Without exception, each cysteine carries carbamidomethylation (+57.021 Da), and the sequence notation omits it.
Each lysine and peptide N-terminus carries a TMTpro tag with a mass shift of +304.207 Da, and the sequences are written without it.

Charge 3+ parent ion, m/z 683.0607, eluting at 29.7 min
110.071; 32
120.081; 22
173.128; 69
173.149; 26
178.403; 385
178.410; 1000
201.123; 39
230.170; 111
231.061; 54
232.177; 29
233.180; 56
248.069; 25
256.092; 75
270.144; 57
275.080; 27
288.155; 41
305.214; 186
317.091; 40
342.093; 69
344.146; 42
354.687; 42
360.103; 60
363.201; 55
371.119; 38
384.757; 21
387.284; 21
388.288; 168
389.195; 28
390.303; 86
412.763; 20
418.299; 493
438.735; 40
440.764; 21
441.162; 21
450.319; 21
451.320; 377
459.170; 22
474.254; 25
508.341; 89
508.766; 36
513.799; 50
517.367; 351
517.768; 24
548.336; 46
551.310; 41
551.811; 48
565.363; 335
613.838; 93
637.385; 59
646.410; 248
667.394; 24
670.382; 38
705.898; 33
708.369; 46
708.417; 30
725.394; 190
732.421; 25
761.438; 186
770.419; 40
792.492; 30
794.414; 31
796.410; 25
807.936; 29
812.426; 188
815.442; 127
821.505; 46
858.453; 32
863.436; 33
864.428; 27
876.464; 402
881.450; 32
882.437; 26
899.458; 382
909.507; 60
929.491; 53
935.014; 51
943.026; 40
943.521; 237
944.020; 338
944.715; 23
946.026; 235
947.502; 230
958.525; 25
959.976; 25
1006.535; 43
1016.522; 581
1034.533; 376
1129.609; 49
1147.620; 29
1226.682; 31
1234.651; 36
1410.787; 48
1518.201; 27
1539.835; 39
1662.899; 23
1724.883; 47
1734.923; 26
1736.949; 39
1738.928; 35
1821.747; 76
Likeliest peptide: LPPREEAELAEGK
Est. probability: 0.99
PTMs: only the fixed ones
Calculated mass: 2046.1607 Da
Matched intensity: 18%
Protein: Histone-lysine N-methyltransferase SETD1A (SETD1A, O15047)
Organism: Homo sapiens
Measured neutral mass: 2046.160 Da
Ion assignments: 305.214 [intact tag], 384.757 [b4++], 390.303 [a1], 418.299 [b1], 440.764 [b5-NH3++], 451.320 [y1], 508.341 [y2], 513.799 [b6++], 613.838 [b8++], 637.385 [y3], 670.382 [b9++], 705.898 [b10++], 708.417 [y4], 770.419 [b11++], 815.442 [y12++], 821.505 [y5], 1410.787 [b10], 1539.835 [b11]

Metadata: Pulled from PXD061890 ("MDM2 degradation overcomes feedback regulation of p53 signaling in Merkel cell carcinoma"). Source species: Homo sapiens. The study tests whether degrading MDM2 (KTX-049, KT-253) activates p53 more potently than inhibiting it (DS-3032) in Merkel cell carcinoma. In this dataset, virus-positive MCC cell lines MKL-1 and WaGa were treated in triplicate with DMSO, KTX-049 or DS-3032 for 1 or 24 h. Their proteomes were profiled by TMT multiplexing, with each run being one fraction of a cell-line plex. The enzyme used for digestion was trypsin. These are HCD spectra acquired on Orbitrap Fusion Lumos.